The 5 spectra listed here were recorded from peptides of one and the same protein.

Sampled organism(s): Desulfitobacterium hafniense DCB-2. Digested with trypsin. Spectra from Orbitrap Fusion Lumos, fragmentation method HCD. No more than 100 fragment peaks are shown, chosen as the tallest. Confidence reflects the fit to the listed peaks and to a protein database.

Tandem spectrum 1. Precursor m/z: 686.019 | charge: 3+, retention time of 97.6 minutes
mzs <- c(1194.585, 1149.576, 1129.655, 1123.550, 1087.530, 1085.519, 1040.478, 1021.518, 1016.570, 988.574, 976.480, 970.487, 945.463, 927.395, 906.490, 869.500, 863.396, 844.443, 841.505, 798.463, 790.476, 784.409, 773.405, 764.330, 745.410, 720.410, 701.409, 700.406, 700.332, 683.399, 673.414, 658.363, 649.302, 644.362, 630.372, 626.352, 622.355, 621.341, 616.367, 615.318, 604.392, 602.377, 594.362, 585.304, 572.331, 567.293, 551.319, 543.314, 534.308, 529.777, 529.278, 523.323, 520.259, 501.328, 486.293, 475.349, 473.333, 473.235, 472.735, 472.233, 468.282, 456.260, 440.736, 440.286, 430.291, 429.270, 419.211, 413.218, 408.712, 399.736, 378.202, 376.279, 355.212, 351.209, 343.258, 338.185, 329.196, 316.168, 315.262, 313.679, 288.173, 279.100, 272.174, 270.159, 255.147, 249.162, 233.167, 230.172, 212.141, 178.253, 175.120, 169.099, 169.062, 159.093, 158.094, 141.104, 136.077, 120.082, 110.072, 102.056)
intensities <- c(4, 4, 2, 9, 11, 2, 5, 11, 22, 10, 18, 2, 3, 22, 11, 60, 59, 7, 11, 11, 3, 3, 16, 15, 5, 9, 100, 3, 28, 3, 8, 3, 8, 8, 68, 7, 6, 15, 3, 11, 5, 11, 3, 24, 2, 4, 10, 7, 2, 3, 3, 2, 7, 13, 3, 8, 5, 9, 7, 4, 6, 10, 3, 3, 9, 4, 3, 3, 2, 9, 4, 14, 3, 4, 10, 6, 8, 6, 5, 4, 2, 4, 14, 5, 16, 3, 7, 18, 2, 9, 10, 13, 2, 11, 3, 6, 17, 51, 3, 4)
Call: [TMT6plex]-ISAEAPAFIYDETM[Oxidation]PR - near certain
Peak labels: 701.409 -> b_5; 630.372 -> b_4; 869.500 -> b_7; 863.396 -> y_7-CH4SO; 120.082 -> immonium F; 700.332 -> y_6-CH4SO; 585.304 -> y_5-CH4SO; 927.395 -> y_7; 1016.570 -> b_8; 976.480 -> y_8-CH4SO; 230.172 -> tag ion; 136.077 -> immonium Y; 255.147 -> y_2-NH3; 764.330 -> y_6; 272.174 -> y_2; 169.099 -> AP internal; 501.328 -> b_3; 841.505 -> a_7; 602.377 -> a_4; 798.463 -> b_6; 456.260 -> y_4-CH4SO; 988.574 -> a_8; 175.120 -> y_1; 343.258 -> b_1; 1123.550 -> y_9-CH4SO; 430.291 -> b_2; 673.414 -> a_5; 649.302 -> y_5; 520.259 -> y_4; 141.104 -> AP-CO internal; 316.168 -> PAF internal; 1040.478 -> y_8; 315.262 -> a_1; 473.333 -> a_3; 102.056 -> immonium E; 279.100 -> YD internal; 1194.585 -> y_10-CH4SO; 355.212 -> y_3-CH4SO; 683.399 -> b_5-H2O; 419.211 -> y_3; 158.094 -> y_1-NH3; 1129.655 -> b_9

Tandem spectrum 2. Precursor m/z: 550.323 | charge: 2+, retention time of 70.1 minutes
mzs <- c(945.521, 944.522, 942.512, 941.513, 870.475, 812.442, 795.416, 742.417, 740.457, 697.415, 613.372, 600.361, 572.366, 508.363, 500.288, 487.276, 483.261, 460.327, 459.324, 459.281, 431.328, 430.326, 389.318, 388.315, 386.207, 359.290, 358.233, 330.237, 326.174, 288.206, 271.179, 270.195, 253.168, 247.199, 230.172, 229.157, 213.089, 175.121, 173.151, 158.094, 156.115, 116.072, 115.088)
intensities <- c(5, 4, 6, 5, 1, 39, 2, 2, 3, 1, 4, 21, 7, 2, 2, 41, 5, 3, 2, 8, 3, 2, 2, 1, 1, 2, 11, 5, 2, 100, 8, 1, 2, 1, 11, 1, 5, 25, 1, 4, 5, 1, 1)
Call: [TMT6plex]-QEIPDIR - near certain
Peak labels: 288.206 -> y_2; 487.276 -> b_2; 812.442 -> b_5; 175.121 -> y_1; 600.361 -> b_3; 358.233 -> b_1; 230.172 -> tag ion; 271.179 -> y_2-NH3; 459.281 -> a_2; 572.366 -> a_3; 330.237 -> a_1; 213.089 -> PD internal; 483.261 -> y_4-NH3; 158.094 -> y_1-NH3; 613.372 -> y_5; 500.288 -> y_4; 326.174 -> IPD internal; 742.417 -> y_6; 795.416 -> b_5-NH3; 697.415 -> b_4; 270.195 -> y_2-H2O; 386.207 -> y_3-NH3

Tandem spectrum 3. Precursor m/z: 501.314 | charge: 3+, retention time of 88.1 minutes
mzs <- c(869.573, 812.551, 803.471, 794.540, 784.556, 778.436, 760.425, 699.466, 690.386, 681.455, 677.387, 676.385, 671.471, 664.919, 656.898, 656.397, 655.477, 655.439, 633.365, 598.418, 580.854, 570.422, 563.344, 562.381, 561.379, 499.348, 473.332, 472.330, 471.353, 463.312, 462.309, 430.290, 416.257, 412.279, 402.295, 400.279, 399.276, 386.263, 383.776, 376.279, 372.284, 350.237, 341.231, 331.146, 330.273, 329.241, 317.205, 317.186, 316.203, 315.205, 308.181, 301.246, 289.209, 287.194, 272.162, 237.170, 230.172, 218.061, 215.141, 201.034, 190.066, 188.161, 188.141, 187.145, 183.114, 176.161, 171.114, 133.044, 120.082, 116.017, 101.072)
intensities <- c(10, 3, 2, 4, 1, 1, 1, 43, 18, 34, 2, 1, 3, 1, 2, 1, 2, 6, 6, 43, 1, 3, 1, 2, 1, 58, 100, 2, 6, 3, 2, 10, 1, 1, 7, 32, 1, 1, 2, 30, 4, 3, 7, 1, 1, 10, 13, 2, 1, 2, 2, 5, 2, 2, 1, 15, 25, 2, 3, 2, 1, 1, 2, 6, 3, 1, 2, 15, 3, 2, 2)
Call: [TMT6plex]-VAVVTLGC[Carbamidomethyl]PK[TMT6plex] - near certain
Peak labels: 473.332 -> y_2; 499.348 -> b_3; 598.418 -> b_4; 699.466 -> b_5; 681.455 -> b_5-H2O; 400.279 -> b_2; 376.279 -> y_1; 230.172 -> tag ion; 690.386 -> y_4; 133.044 -> immonium C(cam); 237.170 -> y_2++; 329.241 -> b_1; 869.573 -> b_7; 633.365 -> y_3; 471.353 -> a_3; 187.145 -> TL-CO internal; 301.246 -> a_1; 372.284 -> a_2; 794.540 -> b_6-H2O; 812.551 -> b_6; 215.141 -> TL internal; 671.471 -> a_5; 570.422 -> a_4; 803.471 -> y_5; 218.061 -> GC[Carbamidomethyl] internal; 171.114 -> AV internal; 317.186 -> y_3++; 190.066 -> GC[Carbamidomethyl]-CO internal; 784.556 -> a_6; 272.162 -> TLG internal; 331.146 -> LGC[Carbamidomethyl] internal

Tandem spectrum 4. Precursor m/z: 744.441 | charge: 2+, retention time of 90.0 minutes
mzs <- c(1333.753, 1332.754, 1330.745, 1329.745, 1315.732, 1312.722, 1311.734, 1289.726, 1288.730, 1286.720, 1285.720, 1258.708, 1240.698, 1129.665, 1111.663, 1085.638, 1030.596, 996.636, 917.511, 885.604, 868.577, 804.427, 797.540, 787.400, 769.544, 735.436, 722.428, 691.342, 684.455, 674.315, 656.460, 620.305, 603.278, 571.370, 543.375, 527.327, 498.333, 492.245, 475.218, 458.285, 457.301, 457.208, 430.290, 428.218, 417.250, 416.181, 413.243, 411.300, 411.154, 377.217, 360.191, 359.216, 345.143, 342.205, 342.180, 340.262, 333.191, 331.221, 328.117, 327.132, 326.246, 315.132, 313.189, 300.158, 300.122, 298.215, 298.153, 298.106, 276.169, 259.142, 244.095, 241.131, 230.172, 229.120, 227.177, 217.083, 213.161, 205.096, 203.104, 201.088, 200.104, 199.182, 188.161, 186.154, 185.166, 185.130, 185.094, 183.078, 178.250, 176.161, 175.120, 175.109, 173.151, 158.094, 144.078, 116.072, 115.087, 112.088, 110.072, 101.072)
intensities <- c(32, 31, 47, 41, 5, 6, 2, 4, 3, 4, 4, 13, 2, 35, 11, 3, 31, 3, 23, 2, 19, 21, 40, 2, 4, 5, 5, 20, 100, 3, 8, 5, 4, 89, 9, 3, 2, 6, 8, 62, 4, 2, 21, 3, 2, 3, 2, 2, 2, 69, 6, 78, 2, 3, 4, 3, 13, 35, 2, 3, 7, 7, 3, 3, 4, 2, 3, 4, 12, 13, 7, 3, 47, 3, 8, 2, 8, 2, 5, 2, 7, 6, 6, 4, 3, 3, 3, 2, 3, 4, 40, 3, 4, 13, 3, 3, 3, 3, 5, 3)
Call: [TMT6plex]-EVLLIAQDTTR - near certain
Peak labels: 684.455 -> b_4; 571.370 -> b_3; 359.216 -> b_1; 377.217 -> y_3; 458.285 -> b_2; 230.172 -> tag ion; 175.120 -> y_1; 797.540 -> b_5; 1129.665 -> y_10; 331.221 -> a_1; 1030.596 -> y_9; 917.511 -> y_8; 430.290 -> a_2; 804.427 -> y_7; 691.342 -> y_6; 868.577 -> b_6; 158.094 -> y_1-NH3; 259.142 -> y_2-NH3; 276.169 -> y_2; 1111.663 -> b_8; 543.375 -> a_3; 227.177 -> LL internal; 213.161 -> VL internal; 656.460 -> a_4; 475.218 -> y_4-NH3; 315.132 -> AQD internal; 326.246 -> VLL internal; 200.104 -> AQ internal; 244.095 -> QD internal; 492.245 -> y_4; 360.191 -> y_3-NH3; 199.182 -> LL-CO internal; 735.436 -> precursor-H2O++; 620.305 -> y_5; 203.104 -> TT internal; 769.544 -> a_5; 603.278 -> y_5-NH3; 674.315 -> y_6-NH3; 996.636 -> b_7; 175.109 -> TT-CO internal; 327.132 -> QDT-H2O internal; 185.166 -> VL-CO internal; 416.181 -> AQDT internal; 313.189 -> IAQ internal; 112.088 -> immonium R-NH3; 340.262 -> LLI internal; 185.094 -> TT-H2O internal; 428.218 -> IAQD internal; 101.072 -> immonium Q; 185.130 -> IA internal; 787.400 -> y_7-NH3; 217.083 -> DT internal; 298.215 -> LIA internal; 345.143 -> QDT internal; 411.300 -> LLIA internal

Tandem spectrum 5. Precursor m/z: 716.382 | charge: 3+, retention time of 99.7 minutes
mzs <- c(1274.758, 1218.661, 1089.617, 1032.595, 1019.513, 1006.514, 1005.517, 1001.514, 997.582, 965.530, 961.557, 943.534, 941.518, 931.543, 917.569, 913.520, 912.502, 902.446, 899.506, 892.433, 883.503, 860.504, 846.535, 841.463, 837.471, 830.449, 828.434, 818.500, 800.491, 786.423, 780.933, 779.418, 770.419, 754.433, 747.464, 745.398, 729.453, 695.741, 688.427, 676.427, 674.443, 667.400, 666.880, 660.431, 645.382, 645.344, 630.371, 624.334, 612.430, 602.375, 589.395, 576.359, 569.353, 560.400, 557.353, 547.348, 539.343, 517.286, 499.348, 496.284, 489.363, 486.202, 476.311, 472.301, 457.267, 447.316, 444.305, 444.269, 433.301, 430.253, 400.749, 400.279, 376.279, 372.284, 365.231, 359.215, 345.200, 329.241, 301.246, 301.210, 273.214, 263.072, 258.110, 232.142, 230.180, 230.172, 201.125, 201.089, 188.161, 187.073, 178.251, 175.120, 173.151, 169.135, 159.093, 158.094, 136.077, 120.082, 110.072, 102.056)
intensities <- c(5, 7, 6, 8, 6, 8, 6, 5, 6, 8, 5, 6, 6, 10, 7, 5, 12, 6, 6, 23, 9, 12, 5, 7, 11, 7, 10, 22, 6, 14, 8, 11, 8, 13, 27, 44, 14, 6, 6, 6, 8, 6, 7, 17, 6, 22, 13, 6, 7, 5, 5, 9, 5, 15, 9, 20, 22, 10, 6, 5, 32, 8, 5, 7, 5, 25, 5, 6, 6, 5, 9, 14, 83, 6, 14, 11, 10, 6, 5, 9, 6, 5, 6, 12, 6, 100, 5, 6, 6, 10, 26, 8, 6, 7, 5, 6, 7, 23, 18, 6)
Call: [TMT6plex]-AESIDM[Oxidation]ILQM[Oxidation]SQYK[TMT6plex] - near certain
Peak labels: 230.172 -> tag ion; 376.279 -> y_1; 745.398 -> b_5; 892.433 -> b_6; 539.343 -> y_2; 630.371 -> b_4; 754.433 -> y_4; 837.471 -> y_5-CH4SO; 517.286 -> b_3; 828.434 -> b_6-CH4SO; 301.210 -> b_1; 965.530 -> y_6-CH4SO; 1006.514 -> b_7 M+1; 136.077 -> immonium Y; 1005.517 -> b_7; 273.214 -> a_1; 667.400 -> y_3; 102.056 -> immonium E; 941.518 -> b_7-CH4SO; 602.375 -> a_4; 430.253 -> b_2

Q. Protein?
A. Ribosomal protein uS12 methylthiotransferase RimO (rimO, Q24W37).

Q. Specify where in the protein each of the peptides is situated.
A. VAVVTLGCPK (8-17), AESIDMILQMSQYK (58-71), ISAEAPAFIYDETMPR (127-142), EVLLIAQDTTR (197-207), QEIPDIR (295-301).

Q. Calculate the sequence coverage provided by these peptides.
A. They account for 58 of the protein's 445 residues (13%).